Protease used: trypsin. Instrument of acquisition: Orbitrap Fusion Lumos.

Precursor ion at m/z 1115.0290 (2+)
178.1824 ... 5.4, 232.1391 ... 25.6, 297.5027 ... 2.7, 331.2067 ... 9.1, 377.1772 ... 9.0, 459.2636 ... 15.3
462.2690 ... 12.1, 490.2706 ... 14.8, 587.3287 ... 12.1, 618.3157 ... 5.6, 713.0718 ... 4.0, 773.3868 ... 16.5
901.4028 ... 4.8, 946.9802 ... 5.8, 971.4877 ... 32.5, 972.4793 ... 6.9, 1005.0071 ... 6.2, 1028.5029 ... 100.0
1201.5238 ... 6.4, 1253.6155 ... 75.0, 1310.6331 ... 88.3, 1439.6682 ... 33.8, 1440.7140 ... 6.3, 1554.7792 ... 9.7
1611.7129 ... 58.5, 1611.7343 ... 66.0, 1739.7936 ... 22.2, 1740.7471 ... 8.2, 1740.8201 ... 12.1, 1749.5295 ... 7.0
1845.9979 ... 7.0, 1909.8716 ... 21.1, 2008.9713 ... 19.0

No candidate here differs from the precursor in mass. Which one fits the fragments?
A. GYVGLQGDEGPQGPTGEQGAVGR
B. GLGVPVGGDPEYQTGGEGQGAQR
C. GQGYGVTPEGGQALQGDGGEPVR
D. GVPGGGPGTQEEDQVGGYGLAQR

Candidate A. The matched b and y ions number 18 for A, 0 for B, 0 for C and 0 for D.

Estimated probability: 0.99
Fragment annotation: 232.1391 y2; 331.2067 y3; 377.1772 b4; 459.2636 y5; 462.2690 a5; 490.2706 b5; 587.3287 y6; 618.3157 b6; 773.3868 y8; 901.4028 b9-H2O; 971.4877 y10; 1005.0071 y21 2+; 1028.5029 y11; 1201.5238 b12; 1253.6155 y13; 1310.6331 y14; 1439.6682 y15; 1611.7343 y17; 1739.7936 y18; 1909.8716 y20; 2008.9713 y21